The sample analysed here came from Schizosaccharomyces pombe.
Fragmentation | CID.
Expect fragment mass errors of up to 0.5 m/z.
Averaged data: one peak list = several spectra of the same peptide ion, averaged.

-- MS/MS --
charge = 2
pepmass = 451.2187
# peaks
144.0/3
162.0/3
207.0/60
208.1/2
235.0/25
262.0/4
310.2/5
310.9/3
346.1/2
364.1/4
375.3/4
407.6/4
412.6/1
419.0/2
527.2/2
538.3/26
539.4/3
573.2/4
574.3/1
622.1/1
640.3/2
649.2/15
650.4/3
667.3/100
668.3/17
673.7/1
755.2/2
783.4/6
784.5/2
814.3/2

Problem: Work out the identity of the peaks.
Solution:
a2: 207.0
b2: 235.0
y2: 262.0
b3-H2O: 346.1
b3: 364.1
y3: 375.3
y6(2+): 407.6
b4: 527.2
y4: 538.3
y4 M+1: 539.4
b5: 640.3
y5-H2O: 649.2
y5: 667.3
y5 M+1: 668.3
y6: 814.3

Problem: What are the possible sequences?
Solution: SFEYLDK
Posterior probability: 99%

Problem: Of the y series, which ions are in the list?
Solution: y2, y3, y4, y5 and y6.

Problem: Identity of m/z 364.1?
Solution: The ion b3 gives the peak at m/z 364.1; it corresponds to the first 3 residues (SFE), charge 1+.

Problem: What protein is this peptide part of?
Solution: Zuotin (zuo1, Q9Y7I8), residues 231 to 237.